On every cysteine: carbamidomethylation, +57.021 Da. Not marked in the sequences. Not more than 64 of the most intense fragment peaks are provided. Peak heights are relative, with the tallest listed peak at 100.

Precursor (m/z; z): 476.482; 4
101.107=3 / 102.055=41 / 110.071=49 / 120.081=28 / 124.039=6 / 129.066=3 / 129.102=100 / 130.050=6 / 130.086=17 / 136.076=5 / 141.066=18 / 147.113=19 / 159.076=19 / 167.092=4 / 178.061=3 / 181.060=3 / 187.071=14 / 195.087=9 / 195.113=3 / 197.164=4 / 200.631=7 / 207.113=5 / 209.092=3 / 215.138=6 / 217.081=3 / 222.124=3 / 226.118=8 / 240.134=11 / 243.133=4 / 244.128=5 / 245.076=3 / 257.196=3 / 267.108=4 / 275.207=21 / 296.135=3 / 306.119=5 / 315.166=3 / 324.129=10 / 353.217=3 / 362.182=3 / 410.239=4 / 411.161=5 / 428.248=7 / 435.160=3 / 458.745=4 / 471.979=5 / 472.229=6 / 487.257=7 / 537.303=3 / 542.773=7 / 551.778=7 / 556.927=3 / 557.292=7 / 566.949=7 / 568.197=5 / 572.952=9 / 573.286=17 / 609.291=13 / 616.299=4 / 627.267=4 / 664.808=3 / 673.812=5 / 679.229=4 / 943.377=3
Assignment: GEKIEEDEGHEIFDKK
Confidence in the match: 99%
Could also be: -
Mods: none; Formula: C82H127N21O31; Calculated monoisotopic mass: 1901.9007 Da; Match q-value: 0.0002; Order not shown by the fragments: G1-E2, H10-E11, F13-D14
Matched peaks:
ion	m/z
y(1)-18	129.10
imm H	110.07
imm E	102.06
imm F	120.08
y(2)	275.21
a(2)	159.08
y(1)	147.11
y(1)-17	130.09
y(14)^3 M+1	573.29
b(2)	187.07
y(10)^2	609.29
EGH internal	324.13
y(14)^3	572.95
GH internal	195.09
b(5)	557.29
b(4)	428.25
y(9)^2	551.78
y(9)-18^2	542.77
y(8)^2	487.26
precursor-17^4	472.23
IE-28 internal	215.14
y(11)^2	673.81
precursor-18^4	471.98
DK internal	244.13
EGH-18 internal	306.12
IE internal	243.13
GH-28 internal	167.09
b(4)-18	410.24
b(11)^2	627.27
y(7)^2	458.75
HE internal	267.11
imm K	101.11
ED-28 internal	217.08
y(11)-18^2	664.81
b(3)	315.17
y(4)	537.30
y(2)-18	257.20
ED internal	245.08

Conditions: Species: Brugia malayi. Recorded for this sample: material: whole worms; time: adult male; treatment: PNGase F deglycosylation in 18O water; extract: total tryptic peptides (no enrichment). enzyme=trypsin. For these measurements the instrument was Q Exactive.